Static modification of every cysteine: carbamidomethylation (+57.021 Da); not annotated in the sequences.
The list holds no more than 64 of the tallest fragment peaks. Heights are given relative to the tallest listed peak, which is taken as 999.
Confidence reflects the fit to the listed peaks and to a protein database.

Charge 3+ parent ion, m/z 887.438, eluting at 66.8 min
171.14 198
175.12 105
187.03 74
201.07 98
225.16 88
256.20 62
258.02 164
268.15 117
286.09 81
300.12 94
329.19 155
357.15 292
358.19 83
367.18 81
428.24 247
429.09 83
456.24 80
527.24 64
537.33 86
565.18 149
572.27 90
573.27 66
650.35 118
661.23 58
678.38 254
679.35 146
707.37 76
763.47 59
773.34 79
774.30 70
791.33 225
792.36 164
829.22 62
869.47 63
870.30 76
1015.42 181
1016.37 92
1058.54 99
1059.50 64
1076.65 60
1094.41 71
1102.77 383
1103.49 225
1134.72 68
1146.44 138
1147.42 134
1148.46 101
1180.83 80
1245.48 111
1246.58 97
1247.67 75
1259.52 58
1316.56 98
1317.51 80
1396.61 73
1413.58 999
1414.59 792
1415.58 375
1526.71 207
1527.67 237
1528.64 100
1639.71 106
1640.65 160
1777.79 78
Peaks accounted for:
mz,ion
175.12,y1
572.27,y4
829.22,y6
1015.42,y8
1146.44,y9
1259.52,y10
1316.56,y11
1413.58,y12
707.37,y12 2+
1526.71,y13
1639.71,y14
1102.77,y19 2+
1245.48,y22 2+
171.14,b2
300.12,b3
357.15,b4
456.24,b5
1134.72,b11
1247.67,b12
869.47,y7-NH3
1396.61,y12-NH3
329.19,a4
428.24,a5
358.19,b4 isotope
1016.37,y8 isotope
1317.51,y11 isotope
1414.59,y12 isotope
1527.67,y13 isotope
Peptide candidates:
#1 VAEGVPTTQ[+0.9840]HLLPGLMEGQEYSFR (80%)

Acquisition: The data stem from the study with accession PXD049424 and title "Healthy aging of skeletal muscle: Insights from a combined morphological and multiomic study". The biological source of the sample is Homo sapiens. Conditions of this sample: material: skeletal muscle biopsy; clinical group: healthy (no neuromuscular disorder); extract: whole tissue protein lysate, tryptic digest. Digestion protease: trypsin. Measured on Orbitrap Fusion Lumos (HCD). Fragment m/z values are accurate only to about 0.5.